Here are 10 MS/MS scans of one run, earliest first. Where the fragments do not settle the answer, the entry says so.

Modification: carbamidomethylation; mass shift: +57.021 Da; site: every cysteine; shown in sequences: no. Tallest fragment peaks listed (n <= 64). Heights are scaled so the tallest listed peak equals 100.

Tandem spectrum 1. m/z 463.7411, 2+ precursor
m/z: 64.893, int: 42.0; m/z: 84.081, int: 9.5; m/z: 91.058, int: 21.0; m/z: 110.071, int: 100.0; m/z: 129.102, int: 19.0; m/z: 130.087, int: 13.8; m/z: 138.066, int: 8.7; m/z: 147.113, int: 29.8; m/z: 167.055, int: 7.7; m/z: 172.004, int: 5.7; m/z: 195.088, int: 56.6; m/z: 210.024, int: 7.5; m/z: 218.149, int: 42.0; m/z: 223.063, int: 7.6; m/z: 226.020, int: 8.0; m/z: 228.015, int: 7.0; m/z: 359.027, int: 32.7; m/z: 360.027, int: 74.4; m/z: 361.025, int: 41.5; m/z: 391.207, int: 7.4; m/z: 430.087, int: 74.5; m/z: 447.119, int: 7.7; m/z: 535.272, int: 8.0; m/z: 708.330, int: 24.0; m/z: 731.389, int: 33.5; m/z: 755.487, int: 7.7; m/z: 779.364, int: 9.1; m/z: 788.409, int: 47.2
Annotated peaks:
84.081: imm. K-NH3
110.071: imm. H
129.102: y1-H2O
130.087: y1-NH3
147.113: y1
195.088: b2
218.149: y2
391.207: b4
535.272: y5
708.330: b7
731.389: y7
779.364: b8
788.409: y8
Likeliest peptide: HGPVSTEAK picked at isotope +1 (0.99)
Share of listed intensity explained: 53%
Neutral mass: 925.468 Da (M+1 peak)

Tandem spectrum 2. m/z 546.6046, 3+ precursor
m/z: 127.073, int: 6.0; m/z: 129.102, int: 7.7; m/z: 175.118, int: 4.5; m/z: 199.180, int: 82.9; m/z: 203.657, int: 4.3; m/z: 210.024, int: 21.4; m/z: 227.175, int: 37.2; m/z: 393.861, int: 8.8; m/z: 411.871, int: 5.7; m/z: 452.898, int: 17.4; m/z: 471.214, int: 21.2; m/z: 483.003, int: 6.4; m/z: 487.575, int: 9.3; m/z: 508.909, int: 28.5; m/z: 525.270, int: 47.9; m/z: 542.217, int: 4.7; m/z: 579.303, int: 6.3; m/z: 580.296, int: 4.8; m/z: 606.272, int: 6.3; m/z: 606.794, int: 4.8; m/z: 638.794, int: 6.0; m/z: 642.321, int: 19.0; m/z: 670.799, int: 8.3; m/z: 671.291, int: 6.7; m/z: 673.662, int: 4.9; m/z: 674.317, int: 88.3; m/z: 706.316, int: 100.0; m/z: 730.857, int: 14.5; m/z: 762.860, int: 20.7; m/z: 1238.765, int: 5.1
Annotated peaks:
175.118: y1
199.180: a2
227.175: b2
471.214: y11³⁺
508.909: y12³⁺
606.272: y9²⁺
670.799: y10²⁺
706.316: y11²⁺
762.860: y12²⁺
Likeliest peptide: LLAEKEREM(diox)AEMR (0.20); alternatively LLAEKEREMAEM(diox)R (0.20)
Localization is not certain.
Neutral mass: 1636.792 Da

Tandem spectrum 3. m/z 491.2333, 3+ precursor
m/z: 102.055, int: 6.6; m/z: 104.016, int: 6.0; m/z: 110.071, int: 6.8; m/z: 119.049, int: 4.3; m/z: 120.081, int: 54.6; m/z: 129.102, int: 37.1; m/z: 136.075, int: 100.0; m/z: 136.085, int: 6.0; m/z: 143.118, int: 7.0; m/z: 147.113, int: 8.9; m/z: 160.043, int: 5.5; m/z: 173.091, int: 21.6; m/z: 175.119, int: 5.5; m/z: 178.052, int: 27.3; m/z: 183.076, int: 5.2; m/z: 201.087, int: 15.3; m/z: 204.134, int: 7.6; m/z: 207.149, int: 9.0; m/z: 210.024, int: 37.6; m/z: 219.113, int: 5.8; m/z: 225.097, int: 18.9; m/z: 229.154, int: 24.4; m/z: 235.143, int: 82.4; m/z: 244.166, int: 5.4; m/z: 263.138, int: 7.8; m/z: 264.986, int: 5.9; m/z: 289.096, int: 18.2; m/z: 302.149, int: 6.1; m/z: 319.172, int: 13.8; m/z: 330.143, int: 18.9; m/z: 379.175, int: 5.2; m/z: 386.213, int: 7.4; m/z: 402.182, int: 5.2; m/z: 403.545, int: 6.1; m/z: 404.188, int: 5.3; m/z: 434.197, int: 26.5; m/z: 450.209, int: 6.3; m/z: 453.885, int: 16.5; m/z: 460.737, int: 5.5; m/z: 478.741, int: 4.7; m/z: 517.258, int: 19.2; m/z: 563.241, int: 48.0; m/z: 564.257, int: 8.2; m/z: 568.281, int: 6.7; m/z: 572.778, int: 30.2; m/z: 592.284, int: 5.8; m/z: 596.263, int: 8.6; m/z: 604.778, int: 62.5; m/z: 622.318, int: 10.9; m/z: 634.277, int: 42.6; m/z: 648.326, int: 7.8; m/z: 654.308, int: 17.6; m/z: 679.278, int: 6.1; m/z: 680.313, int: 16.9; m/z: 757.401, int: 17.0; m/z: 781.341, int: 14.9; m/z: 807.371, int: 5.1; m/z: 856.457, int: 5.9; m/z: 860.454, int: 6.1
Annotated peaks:
136.075: imm. Y
175.119: y1
235.143: a2
263.138: b2
379.175: y3
386.213: y4-CH4SO
404.188: y7²⁺
450.209: y4
460.737: y8²⁺
572.778: y10-CH4SO²⁺
596.263: y10-NH3²⁺
604.778: y10²⁺
654.308: y11²⁺
679.278: y6
807.371: y7
856.457: y8-CH4SO
Likeliest peptide: YVCQIKNDAGM(ox)R picked at isotope +1 (0.99)
Share of listed intensity explained: 36%
Taxon: Mus musculus
Neutral mass: 1470.678 Da (M+1 peak)

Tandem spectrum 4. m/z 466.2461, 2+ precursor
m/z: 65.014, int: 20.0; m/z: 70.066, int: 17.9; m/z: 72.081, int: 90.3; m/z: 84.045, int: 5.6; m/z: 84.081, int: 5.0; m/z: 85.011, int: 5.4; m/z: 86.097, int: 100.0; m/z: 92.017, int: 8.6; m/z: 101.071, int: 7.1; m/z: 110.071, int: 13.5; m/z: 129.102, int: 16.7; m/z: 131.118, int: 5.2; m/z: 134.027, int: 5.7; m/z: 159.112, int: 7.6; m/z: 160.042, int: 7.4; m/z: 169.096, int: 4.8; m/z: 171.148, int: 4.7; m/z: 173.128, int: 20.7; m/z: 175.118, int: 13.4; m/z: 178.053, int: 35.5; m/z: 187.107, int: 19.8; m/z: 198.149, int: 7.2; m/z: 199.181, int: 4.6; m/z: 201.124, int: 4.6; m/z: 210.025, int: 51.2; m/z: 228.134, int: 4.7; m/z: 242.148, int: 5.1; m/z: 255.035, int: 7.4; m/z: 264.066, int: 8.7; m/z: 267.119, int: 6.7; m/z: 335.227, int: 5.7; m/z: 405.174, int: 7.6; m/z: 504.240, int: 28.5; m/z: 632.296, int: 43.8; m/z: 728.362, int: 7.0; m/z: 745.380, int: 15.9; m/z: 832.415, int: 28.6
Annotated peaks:
72.081: imm. V
84.045: imm. Q-NH3
86.097: imm. L/I
101.071: imm. Q
159.112: a2
169.096: b2-H2O
173.128: int. SI-CO
175.118: y1
187.107: b2
201.124: int. SI
228.134: int. QV
242.148: int. IQ
405.174: y3
504.240: y4
632.296: y5
728.362: y6-NH3
745.380: y6
832.415: y7
Likeliest peptide: VSIQVS(fo)DR (0.90)
Error: +0.6 ppm
Share of listed intensity explained: 64%
Taxon: Mus musculus
Neutral mass: 930.478 Da

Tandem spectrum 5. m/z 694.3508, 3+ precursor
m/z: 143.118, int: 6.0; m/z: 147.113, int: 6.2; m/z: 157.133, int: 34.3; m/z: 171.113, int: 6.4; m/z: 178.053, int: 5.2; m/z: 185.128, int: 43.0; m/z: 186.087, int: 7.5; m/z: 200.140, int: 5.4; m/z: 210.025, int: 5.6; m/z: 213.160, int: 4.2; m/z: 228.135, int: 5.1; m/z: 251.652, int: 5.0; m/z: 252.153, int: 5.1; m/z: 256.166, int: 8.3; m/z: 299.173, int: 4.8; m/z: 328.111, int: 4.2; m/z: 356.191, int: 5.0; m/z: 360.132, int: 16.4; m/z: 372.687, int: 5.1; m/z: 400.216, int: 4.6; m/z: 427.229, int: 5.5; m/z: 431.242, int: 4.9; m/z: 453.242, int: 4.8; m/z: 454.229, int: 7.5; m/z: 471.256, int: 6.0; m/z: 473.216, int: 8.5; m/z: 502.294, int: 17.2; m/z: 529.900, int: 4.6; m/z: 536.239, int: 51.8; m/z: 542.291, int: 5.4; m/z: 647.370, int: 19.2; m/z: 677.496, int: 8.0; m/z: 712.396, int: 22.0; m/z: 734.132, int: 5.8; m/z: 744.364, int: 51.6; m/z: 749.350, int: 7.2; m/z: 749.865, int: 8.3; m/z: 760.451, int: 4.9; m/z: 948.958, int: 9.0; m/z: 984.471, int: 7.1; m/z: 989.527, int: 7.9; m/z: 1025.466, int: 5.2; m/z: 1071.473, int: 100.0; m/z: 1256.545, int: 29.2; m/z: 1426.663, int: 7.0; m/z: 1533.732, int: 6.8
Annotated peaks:
143.118: int. GI-CO
147.113: y1
157.133: a2
171.113: int. GI
185.128: b2
186.087: int. GQ
200.140: int. NL-CO
228.135: int. NL
256.166: b3
299.173: int. NLA
328.111: int. PS(fo)D
356.191: int. NLAG
372.687: y6²⁺
400.216: int. ATNL
431.242: y3
453.242: b5-H2O
454.229: b5-NH3
471.256: b5
536.239: y9²⁺
712.396: b8
744.364: y6
749.350: y14²⁺
948.958: y18²⁺
984.471: y19²⁺
1071.473: y9
1256.545: y11
1426.663: y13
Likeliest peptide: IAATNLAGIGQPS(fo)DPSEHFK (0.85)
Error: +3.9 ppm
Share of listed intensity explained: 75%
Taxon: Mus musculus
Neutral mass: 2080.031 Da

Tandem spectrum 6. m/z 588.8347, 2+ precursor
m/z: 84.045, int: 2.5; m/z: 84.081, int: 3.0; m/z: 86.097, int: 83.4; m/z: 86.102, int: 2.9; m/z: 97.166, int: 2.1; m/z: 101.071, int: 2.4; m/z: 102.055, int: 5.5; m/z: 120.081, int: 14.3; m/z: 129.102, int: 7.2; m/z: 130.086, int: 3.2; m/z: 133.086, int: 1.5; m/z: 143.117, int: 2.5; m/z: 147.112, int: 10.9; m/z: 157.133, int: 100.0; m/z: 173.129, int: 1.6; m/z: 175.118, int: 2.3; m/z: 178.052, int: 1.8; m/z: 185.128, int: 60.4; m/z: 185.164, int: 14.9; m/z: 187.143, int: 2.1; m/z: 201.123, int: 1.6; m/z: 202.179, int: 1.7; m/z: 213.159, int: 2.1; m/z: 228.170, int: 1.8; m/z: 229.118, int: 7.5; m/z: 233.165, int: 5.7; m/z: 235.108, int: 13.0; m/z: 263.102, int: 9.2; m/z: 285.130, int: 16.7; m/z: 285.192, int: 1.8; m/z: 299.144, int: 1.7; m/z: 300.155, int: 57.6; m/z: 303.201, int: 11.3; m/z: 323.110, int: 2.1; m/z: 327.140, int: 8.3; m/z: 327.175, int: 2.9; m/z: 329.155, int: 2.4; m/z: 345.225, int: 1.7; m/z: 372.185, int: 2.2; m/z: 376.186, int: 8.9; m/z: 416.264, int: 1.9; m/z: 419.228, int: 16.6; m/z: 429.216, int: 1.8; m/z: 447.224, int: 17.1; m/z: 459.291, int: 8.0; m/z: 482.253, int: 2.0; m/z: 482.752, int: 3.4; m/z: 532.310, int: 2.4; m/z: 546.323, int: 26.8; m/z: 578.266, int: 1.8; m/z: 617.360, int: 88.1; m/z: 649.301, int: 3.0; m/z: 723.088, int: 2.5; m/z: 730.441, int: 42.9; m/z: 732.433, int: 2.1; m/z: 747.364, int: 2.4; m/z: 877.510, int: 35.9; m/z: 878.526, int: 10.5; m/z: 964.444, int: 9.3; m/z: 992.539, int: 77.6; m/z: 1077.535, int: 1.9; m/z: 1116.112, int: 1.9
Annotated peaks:
84.081: imm. K-NH3
86.097: imm. L/I
120.081: imm. F
129.102: y1-H2O
130.086: y1-NH3
147.112: y1
157.133: a2
185.128: b2
201.123: int. LD-CO
228.170: y2-H2O
229.118: int. LD
235.108: int. DF-CO
263.102: int. DF
285.192: y3-H2O
300.155: b3
303.201: y3
372.185: int. ASK(fo)G
376.186: int. LDF
419.228: a4
429.216: b4-H2O
447.224: b4
459.291: y4
546.323: y5
617.360: y6
730.441: y7
877.510: y8
992.539: y9
Likeliest peptide: ALDFIASK(fo)GVK (0.90)
Error: -0.2 ppm
Share of listed intensity explained: 84%
Neutral mass: 1175.655 Da

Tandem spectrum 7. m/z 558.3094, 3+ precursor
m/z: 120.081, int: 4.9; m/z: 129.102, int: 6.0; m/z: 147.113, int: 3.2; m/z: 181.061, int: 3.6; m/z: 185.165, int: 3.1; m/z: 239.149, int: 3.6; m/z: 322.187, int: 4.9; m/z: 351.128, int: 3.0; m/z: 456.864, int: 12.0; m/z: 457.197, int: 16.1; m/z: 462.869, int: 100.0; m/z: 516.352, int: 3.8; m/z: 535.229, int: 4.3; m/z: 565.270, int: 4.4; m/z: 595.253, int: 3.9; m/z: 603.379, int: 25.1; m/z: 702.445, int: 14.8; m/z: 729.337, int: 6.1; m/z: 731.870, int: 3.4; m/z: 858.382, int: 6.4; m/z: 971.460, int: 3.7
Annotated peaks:
129.102: y1-H2O
147.113: y1
516.352: y4
603.379: y5
702.445: y6
729.337: b6
858.382: b7
971.460: b8
Likeliest peptide: (fo)-SKQLEDELVSLQKK (0.30); alternatively S(fo)KQLEDELVSLQKK (0.10)
Localization is not certain.
Neutral mass: 1671.906 Da

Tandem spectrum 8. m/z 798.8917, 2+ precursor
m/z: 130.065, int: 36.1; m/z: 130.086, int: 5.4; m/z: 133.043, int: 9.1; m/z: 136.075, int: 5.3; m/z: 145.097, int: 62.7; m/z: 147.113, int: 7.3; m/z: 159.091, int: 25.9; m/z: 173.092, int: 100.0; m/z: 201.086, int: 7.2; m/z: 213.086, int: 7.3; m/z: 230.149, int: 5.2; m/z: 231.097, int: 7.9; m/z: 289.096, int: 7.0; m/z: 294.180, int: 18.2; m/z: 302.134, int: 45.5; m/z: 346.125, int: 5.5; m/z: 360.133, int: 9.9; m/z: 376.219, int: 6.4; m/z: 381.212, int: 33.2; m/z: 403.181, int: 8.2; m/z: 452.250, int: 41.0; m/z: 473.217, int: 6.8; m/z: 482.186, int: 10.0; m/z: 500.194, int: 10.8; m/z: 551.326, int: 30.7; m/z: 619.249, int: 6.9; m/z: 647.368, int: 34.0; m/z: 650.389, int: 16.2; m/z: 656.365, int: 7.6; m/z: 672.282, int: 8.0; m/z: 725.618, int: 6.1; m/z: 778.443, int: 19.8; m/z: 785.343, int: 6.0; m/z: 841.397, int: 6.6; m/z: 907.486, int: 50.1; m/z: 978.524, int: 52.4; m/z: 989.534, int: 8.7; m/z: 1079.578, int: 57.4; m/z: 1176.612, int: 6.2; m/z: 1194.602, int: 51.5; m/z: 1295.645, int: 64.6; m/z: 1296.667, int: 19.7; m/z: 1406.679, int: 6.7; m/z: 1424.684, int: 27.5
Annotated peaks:
130.086: y1-NH3
145.097: a2
147.113: y1
173.092: b2
201.086: int. AE
213.086: int. ET-H2O
231.097: int. ET
294.180: y2
302.134: b3
346.125: int. ETD
381.212: y3
403.181: b4
452.250: y4
500.194: b5-H2O
619.249: b6
650.389: y6
672.282: b7-H2O
778.443: y7
907.486: y8
978.524: y9
1079.578: y10
1194.602: y11
1295.645: y12
1406.679: y13-H2O
1424.684: y13
Likeliest peptide: TAETDTAEQVVASFK (0.99)
Error: +0.6 ppm
Share of listed intensity explained: 74%
Taxon: Mus musculus
Neutral mass: 1595.769 Da

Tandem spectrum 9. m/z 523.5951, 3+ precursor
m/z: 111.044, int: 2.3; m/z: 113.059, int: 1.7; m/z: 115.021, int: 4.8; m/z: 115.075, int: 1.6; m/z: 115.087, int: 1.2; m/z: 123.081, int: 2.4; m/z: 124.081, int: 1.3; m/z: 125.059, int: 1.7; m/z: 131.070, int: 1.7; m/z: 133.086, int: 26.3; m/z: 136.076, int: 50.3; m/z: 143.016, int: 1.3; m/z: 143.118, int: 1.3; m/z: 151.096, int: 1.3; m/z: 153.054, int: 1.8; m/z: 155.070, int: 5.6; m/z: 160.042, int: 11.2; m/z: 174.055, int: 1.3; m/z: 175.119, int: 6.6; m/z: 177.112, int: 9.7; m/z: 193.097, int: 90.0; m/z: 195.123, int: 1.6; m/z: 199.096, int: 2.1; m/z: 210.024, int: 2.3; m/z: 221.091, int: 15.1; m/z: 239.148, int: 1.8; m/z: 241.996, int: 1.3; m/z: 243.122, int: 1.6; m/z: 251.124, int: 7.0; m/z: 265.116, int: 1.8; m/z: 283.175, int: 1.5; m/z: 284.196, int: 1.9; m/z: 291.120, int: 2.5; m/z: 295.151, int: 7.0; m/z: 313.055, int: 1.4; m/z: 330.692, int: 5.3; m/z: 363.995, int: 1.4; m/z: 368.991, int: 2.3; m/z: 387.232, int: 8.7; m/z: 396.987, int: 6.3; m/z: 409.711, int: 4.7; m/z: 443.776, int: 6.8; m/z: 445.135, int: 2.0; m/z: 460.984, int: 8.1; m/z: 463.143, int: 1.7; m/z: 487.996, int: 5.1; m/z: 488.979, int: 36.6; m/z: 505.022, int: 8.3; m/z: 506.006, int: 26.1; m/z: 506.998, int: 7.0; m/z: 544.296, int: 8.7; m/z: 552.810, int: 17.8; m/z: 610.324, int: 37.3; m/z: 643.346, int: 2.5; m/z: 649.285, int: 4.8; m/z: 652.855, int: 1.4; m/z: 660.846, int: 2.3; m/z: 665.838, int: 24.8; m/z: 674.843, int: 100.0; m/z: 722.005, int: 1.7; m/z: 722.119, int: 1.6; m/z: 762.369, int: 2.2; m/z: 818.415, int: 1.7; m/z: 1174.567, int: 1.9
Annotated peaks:
136.076: imm. Y
175.119: y1
193.097: a2
221.091: b2
330.692: y5²⁺
387.232: y6²⁺
443.776: y7²⁺
445.135: int. EDW(diox)-H2O
463.143: int. EDW(diox)
544.296: y8-NH3²⁺
552.810: y8²⁺
610.324: y9²⁺
643.346: y5-NH3
665.838: y10-H2O²⁺
674.843: y10²⁺
Likeliest peptide: GYEDW(diox)LLSEIRR (0.90)
Error: +0.3 ppm
Share of listed intensity explained: 62%
Taxon: Mus musculus
Neutral mass: 1567.763 Da

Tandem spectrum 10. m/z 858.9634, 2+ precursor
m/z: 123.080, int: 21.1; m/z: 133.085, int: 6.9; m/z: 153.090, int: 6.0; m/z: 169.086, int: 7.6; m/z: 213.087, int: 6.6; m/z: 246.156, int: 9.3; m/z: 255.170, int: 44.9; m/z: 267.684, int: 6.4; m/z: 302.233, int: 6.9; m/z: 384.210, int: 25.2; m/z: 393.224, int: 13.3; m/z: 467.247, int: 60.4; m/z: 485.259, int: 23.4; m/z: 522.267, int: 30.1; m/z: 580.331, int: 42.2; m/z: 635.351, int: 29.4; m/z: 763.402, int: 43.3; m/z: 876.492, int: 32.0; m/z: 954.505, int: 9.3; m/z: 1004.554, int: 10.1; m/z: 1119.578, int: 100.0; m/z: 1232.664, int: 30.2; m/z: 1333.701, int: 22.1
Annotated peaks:
246.156: y2
255.170: b2
384.210: b3
393.224: y3
467.247: b4-H2O
485.259: b4
522.267: y4
580.331: b5-H2O
635.351: y5
763.402: y6
876.492: y7
954.505: b8
1004.554: y8
1119.578: y9
1232.664: y10
1333.701: y11
Likeliest peptide: (fo)-LLETIDQLQLEFAR (0.90)
Error: +1.7 ppm
Share of listed intensity explained: 90%
Taxon: Mus musculus
Neutral mass: 1715.912 Da

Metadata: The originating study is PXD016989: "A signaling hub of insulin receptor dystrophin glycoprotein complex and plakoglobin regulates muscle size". The origin of the sample is Mus musculus. Conditions of this sample: extract: anion exchange (Resource Q) protein complex fraction, SDS-PAGE lane in-gel digest. The protease used was trypsin. The mass spectrometer used was Q Exactive, with HCD as the fragmentation method.